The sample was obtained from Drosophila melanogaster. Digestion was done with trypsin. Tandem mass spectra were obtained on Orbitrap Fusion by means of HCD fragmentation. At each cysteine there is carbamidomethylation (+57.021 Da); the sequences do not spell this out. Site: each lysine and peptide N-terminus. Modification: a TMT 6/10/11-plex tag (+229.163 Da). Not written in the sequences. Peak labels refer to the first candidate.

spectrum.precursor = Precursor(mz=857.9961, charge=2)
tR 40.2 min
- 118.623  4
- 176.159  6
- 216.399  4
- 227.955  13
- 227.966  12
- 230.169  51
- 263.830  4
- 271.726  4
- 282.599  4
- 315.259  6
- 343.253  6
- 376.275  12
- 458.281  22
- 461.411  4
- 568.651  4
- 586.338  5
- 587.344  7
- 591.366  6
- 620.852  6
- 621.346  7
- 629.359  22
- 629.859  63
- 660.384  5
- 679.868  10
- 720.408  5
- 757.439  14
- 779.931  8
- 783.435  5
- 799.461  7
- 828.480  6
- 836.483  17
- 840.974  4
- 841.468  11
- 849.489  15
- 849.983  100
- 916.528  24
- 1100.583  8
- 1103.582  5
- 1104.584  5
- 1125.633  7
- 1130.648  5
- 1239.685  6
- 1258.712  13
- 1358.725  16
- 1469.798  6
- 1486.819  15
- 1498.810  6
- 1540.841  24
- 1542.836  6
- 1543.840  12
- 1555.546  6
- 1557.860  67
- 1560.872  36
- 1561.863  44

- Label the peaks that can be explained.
  intact tag at 230.169 | a1 at 315.259 | b1 at 343.253 | y1 at 376.275 | b2 at 458.281 | b3 at 586.338 | y3 at 591.366 | y9^2 at 629.359 | y4 at 720.408 | b5 at 799.461 | prec-17^2 at 849.489 | y6 at 916.528

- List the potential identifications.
  IDQGRPVENTK (confidence 99%)

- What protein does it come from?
  FI01544p (Rab1, O18332), residues 191 to 201.